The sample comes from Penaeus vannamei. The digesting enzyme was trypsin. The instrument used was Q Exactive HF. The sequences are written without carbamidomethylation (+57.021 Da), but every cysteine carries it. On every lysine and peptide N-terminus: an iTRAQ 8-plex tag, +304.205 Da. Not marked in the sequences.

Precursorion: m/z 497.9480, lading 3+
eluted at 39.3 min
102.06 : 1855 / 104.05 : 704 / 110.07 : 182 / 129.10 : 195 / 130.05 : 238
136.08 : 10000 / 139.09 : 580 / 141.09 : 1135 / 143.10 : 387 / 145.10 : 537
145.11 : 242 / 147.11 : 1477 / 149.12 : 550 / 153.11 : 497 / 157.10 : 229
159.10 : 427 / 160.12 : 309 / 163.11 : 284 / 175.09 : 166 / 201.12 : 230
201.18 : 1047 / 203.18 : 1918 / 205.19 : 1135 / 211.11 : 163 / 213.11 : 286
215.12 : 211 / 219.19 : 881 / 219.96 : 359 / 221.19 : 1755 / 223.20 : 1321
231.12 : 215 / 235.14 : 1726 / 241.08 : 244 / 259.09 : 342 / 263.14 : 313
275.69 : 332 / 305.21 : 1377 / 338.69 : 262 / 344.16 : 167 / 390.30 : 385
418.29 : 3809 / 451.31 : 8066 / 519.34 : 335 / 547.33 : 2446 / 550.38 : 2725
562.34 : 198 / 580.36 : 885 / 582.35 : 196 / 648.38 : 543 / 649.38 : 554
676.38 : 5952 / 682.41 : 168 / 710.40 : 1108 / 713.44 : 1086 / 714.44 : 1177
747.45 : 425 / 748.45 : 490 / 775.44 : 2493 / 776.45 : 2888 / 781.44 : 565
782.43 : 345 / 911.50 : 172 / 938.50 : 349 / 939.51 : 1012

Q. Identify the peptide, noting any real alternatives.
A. LYEAMEK
ID confidence: fairly confident

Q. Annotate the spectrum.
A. imm E 102.06, imm M 104.05, imm Y 136.08, a1 390.30, b1 418.29, y1 451.31, y2-H2O 562.34, y2 580.36, a3 682.41, b3 710.40, b4 781.44, y4 782.43

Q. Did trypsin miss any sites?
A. Zero.